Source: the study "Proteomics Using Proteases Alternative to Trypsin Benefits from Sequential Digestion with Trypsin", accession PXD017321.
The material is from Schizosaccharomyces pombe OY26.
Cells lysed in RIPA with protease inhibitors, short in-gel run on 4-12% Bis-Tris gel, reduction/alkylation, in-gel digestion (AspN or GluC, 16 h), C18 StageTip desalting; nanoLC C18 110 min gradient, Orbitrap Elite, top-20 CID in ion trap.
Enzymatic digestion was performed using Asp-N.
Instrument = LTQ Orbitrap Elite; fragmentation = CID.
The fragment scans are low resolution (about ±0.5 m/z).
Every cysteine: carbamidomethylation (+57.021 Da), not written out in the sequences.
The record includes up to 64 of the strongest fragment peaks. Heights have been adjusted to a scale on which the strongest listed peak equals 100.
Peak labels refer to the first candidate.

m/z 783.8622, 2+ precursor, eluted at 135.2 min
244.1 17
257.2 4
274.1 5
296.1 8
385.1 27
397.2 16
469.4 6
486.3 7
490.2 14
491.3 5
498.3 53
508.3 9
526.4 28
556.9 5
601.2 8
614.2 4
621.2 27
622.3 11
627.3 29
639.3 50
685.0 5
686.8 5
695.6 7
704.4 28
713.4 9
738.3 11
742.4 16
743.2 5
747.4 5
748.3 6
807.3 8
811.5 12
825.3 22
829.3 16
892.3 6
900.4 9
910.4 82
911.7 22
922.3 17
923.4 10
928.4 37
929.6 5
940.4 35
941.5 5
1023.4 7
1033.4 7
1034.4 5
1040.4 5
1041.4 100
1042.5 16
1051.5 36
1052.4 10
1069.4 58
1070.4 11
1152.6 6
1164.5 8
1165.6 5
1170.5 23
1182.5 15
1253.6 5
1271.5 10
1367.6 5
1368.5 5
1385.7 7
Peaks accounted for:
  1041.4 b9
  910.4 b8-H2O
  1069.4 y9
  498.3 b4
  639.3 y5
  928.4 b8
  1051.5 y9-H2O
  940.4 y8
  627.3 b5
  385.1 b3
  621.2 y5-H2O
  1170.5 b10
  825.3 y7
  922.3 y8-H2O
  829.3 b7
  1042.5 b9 iso1
  742.4 b6
  397.2 y3
  1182.5 y10
  622.3 y5-H2O iso1
  1070.4 y9 iso1
  738.3 y6
  1271.5 b11
  1164.5 y10-H2O
  296.1 y2
  807.3 y7-H2O
  1023.4 b9-H2O
  1385.7 b12
  1152.6 b10-H2O
  743.2 b6 iso1
  1165.6 y10-H2O iso1
  1368.5 b12-NH3
  1253.6 b11-H2O
  941.5 y8 iso1
  1367.6 b12-H2O
  257.2 b2
Best match: [+42.0106]-VDQLEDSVIETNY - 99%
Matched intensity: 75%; Backbone bonds with an ion: 11 of 12; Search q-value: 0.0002; Protein's organism: Schizosaccharomyces pombe